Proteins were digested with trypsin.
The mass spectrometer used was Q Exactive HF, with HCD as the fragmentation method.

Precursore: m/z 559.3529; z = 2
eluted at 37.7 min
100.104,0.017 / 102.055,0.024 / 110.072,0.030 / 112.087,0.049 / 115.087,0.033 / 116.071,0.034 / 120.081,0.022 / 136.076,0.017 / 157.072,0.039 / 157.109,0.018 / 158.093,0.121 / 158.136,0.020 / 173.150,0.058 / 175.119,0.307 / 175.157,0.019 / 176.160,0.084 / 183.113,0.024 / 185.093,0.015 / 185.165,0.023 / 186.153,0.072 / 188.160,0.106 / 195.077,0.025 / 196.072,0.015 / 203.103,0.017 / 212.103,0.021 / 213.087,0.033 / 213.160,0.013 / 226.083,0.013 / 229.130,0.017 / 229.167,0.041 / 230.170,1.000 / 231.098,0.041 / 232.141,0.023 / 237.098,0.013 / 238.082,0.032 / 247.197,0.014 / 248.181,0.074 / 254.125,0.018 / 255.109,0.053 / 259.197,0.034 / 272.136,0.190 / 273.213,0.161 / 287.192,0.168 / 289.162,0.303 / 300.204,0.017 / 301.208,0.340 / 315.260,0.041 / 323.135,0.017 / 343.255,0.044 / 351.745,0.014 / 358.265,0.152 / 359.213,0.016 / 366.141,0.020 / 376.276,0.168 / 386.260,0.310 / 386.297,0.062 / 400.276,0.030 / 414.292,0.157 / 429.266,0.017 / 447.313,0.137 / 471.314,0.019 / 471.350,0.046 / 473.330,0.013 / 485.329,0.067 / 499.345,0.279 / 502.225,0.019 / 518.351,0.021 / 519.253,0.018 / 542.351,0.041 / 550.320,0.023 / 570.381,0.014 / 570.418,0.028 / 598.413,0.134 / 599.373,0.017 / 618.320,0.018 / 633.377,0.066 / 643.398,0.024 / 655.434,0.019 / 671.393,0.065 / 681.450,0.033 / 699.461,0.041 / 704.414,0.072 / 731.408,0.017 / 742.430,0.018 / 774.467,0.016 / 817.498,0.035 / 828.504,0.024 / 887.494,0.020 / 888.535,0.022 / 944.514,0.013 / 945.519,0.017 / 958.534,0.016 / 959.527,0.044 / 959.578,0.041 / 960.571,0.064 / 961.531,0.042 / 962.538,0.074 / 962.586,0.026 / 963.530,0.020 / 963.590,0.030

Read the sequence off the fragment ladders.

At charge 2+, a precursor m/z of 559.3529 gives a neutral mass of 1116.691 Da.

y ladder (C-terminus first), start = water + proton (19.018):
y1 376.276: +357.258 = K(+229.16)
y2 447.313: +71.037 = A
y 633.377: +186.064 = a gap, perhaps W, or A + D, or E + G
y 704.414: +71.037 = A
y 817.498: +113.084 = L/I
Final y -> MH+: 300.20 = A with the terminal +229.16

Stepping through the b ions from the N-terminus, beginning from a proton (1.007):
b1 301.208: +300.201 = A with the terminal +229.16
b2 414.292: +113.084 = L/I
b3 485.329: +71.037 = A
b4 542.351: +57.022 = G
b5 671.393: +129.042 = E
b6 742.430: +71.037 = A
Whole peptide (MH+, less water) minus the last b ion: 357.26 = K(+229.16)

The matching peptide is [TMT6plex]-AIAGEAK[TMT6plex]; 1116.691 Da is its calculated mass. Note that the steps do not separate L from I.

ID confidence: fairly confident, 95%
Interpreted peaks:
230.170	whole tag
301.208	b1
376.276	y1
273.213	a1
414.292	b2
358.265	y1-H2O
447.313	y2
704.414	y5
485.329	b3
633.377	y4
671.393	b5
386.297	a2
542.351	b4
817.498	y6
643.398	a5
102.055	immonium E
742.430	b6